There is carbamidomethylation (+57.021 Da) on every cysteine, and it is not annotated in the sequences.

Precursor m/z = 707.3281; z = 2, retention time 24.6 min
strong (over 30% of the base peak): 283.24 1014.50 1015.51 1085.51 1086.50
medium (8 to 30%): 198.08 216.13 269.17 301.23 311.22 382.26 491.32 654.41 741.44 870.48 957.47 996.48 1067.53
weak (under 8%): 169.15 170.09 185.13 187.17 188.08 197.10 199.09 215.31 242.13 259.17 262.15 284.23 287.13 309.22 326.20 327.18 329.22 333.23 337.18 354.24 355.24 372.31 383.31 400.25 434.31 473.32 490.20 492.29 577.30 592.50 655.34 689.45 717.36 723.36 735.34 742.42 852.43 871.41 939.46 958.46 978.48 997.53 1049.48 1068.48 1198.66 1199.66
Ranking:
1. GGTIAGSESYGTADK (99%)
Formula: C58H92N16O25
Theoretical neutral mass: 1412.6420 Da
Mass error: -0.2 ppm
Explained intensity: 76%
Backbone bonds with an ion: 11 of 14
Neutral mass: 1412.642 Da
Residues whose order the peaks leave open: G1-T3, D14-K15
What each peak is: 262.15 -> y2; 333.23 -> y3; 434.31 -> y4; 491.32 -> y5; 654.41 -> y6; 741.44 -> y7; 870.48 -> y8; 957.47 -> y9; 1014.50 -> y10; 1085.51 -> y11; 1198.66 -> y12; 216.13 -> b3; 329.22 -> b4; 400.25 -> b5; 473.32 -> y5-H2O; 723.36 -> y7-H2O; 852.43 -> y8-H2O; 939.46 -> y9-H2O; 996.48 -> y10-H2O; 1067.53 -> y11-H2O; 198.08 -> b3-H2O; 311.22 -> b4-H2O; 382.26 -> b5-H2O; 301.23 -> a4; 372.31 -> a5; 383.31 -> b5-H2O isotope; 492.29 -> y5 isotope; 871.41 -> y8 isotope; 958.46 -> y9 isotope; 1015.51 -> y10 isotope; 1086.50 -> y11 isotope; 1199.66 -> y12 isotope

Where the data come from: Conditions of this sample: organism: enrichment culture (Acetobacterium wieringae and Comamonas sp.); material: cells; medium: H2/bicarbonate minimal medium; treatment: isoprene; time: 10 days. Digestion enzyme: trypsin. Spectra were acquired by HCD fragmentation; the instrument was Orbitrap Fusion Lumos. Fragments were measured at unit resolution, so match them within 0.5 m/z.